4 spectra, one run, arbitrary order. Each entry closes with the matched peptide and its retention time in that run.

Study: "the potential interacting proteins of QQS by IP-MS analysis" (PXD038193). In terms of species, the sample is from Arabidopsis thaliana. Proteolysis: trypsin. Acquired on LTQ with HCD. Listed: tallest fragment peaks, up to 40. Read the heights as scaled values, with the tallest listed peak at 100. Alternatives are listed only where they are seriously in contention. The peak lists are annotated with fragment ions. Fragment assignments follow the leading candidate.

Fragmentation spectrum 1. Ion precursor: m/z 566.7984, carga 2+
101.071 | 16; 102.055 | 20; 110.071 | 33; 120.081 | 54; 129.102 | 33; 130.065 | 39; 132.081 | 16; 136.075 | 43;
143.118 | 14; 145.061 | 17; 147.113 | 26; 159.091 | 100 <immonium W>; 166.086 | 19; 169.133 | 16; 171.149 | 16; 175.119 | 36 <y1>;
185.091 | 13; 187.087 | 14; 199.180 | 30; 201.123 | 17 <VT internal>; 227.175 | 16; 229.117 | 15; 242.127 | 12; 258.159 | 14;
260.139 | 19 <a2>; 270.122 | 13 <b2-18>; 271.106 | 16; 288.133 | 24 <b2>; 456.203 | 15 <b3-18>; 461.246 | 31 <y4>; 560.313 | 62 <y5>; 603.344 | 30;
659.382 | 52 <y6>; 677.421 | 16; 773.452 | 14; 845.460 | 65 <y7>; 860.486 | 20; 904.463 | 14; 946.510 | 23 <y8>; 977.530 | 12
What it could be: {"WTWVVTANR": "very strong, 99%"}
tR = 39.4 min

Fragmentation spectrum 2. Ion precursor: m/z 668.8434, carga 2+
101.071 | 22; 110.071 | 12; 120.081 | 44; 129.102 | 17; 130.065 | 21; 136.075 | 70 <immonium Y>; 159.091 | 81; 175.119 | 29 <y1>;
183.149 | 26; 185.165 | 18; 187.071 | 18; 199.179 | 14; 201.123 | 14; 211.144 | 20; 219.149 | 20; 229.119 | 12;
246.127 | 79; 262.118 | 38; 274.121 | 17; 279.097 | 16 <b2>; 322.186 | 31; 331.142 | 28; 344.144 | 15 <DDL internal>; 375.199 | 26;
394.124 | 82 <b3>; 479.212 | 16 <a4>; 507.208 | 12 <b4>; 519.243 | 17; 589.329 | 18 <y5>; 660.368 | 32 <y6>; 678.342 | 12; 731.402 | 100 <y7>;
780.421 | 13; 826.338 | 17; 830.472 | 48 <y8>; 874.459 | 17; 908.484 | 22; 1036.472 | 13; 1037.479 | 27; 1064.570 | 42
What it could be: {"YDDLVAAIETAR": "very strong, 99%"}
tR = 44.9 min

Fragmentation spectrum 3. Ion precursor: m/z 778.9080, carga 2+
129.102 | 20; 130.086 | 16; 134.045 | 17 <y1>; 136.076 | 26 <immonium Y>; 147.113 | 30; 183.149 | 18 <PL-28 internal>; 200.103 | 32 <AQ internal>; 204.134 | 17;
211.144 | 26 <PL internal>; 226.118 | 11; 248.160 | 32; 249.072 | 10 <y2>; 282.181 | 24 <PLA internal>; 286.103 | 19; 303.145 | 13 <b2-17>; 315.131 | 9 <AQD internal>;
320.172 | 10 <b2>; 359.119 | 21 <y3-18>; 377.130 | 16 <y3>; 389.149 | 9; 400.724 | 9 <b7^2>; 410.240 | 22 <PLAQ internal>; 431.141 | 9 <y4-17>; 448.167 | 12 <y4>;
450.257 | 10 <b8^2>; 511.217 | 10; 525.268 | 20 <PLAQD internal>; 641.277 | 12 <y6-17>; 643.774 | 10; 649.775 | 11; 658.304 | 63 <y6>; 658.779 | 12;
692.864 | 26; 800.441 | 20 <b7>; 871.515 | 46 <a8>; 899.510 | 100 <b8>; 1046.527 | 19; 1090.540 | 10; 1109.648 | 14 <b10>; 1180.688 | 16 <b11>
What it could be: {"YRPLAQAVPLAQDD": "very strong, 99%"}
tR = 33.5 min

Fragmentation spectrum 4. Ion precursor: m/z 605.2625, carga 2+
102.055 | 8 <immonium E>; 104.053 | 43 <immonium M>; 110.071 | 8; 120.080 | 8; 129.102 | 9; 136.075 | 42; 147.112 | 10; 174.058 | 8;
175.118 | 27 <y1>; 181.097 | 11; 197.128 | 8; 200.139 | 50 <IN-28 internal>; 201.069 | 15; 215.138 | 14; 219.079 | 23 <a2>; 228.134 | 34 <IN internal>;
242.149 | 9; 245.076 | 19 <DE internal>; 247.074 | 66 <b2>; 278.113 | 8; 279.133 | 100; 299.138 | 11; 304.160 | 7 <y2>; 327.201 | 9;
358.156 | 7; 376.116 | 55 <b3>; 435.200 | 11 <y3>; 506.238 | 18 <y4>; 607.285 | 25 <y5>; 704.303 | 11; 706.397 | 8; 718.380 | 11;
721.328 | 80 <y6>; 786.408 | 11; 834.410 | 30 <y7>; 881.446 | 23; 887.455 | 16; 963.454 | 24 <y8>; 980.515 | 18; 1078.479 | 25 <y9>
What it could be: {"MDEINTAMER": "very strong, 99%"}
tR = 19.2 min